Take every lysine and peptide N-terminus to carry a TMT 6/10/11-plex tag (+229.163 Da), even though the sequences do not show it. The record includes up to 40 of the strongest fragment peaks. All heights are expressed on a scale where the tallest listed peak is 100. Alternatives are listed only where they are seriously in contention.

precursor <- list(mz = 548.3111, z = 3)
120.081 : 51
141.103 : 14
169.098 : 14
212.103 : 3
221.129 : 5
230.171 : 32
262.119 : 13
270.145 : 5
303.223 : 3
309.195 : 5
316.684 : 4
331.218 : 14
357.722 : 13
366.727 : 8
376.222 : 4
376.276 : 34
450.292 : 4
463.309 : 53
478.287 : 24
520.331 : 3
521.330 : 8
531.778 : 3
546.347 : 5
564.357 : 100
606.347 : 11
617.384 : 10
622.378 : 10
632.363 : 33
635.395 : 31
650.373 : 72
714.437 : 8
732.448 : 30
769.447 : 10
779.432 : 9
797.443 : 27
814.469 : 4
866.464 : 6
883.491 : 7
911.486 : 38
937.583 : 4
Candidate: TFATFNPATSK (prob. 99%)
Modifications: only the fixed ones | Elemental formula: C70[13C]8H121N15[15N]2O21 | Error: -1.1 ppm | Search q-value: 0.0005 | Precursor neutral mass: 1641.911 Da
Ions assigned: 120.081: F immonium, 141.103: internal PA-CO, 169.098: internal PA, 212.103: internal NP, 230.171: cleaved tag, 262.119: internal FN, 270.145: internal PAT, 303.223: a1, 309.195: y4-H2O 2+, 331.218: b1, 357.722: y5-H2O 2+, 366.727: y5 2+, 376.276: y1, 450.292: a2, 463.309: y2, 478.287: b2, 521.330: a3, 546.347: y3-H2O, 564.357: y3, 617.384: y4-H2O, 622.378: a4, 632.363: b4-H2O, 635.395: y4, 650.373: b4, 714.437: y5-H2O, 732.448: y5, 769.447: a5, 779.432: b5-H2O, 797.443: b5, 883.491: a6, 911.486: b6

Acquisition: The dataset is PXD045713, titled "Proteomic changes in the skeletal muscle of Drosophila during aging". organism=Drosophila melanogaster. Sample details: run type: fraction series; strain: w1118; material: thorax (skeletal muscle), male; mixed conditions: age 1 week and 8 weeks; fraction: 8. Enzymatic digestion was performed using trypsin. These are HCD spectra acquired on Orbitrap Fusion.